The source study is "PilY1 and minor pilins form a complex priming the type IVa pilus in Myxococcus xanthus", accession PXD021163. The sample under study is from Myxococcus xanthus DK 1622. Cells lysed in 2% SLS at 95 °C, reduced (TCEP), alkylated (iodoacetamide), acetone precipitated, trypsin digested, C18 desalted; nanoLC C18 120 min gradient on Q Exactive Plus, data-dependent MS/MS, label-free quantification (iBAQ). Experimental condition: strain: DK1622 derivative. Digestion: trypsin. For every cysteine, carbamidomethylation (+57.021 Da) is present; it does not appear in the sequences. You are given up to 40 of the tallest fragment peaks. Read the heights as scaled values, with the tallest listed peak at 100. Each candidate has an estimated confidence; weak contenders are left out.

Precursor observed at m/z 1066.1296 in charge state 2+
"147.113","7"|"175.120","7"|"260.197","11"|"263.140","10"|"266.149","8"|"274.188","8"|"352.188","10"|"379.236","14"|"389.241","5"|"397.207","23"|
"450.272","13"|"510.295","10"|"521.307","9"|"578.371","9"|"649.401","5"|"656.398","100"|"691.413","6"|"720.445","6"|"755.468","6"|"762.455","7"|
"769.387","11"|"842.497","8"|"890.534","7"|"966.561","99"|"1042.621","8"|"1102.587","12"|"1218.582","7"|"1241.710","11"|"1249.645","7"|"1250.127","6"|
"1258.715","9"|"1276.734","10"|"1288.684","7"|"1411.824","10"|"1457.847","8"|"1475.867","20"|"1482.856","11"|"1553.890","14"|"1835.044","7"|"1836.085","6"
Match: KAPPAIAAGLAQSLSVPGLEIK (99%)
PTMs: none
Molecular formula: C97H167N25O28
Error: +1.6 ppm
Explained intensity: 78%
Source protein: Arginine--tRNA ligase (argS, Q1D785)
Position in protein: 55-76
Species: Myxococcus xanthus
Marked peaks:
147.113 → y(1)
260.197 → y(2)
266.149 → int APP
379.236 → int PPAI
389.241 → y(3)
397.207 → int PGLE
450.272 → int PPAIA
510.295 → int PGLEI
521.307 → int PPAIAA
578.371 → b(6)
649.401 → b(7)
656.398 → y(6)
720.445 → b(8)
755.468 → y(7)
842.497 → y(8)
890.534 → b(10)
966.561 → y(20)^2
1042.621 → y(10)
1241.710 → y(12)
1411.824 → y(14)
1457.847 → b(16)-18
1475.867 → b(16)
1482.856 → y(15)
1553.890 → y(16)
1835.044 → y(19)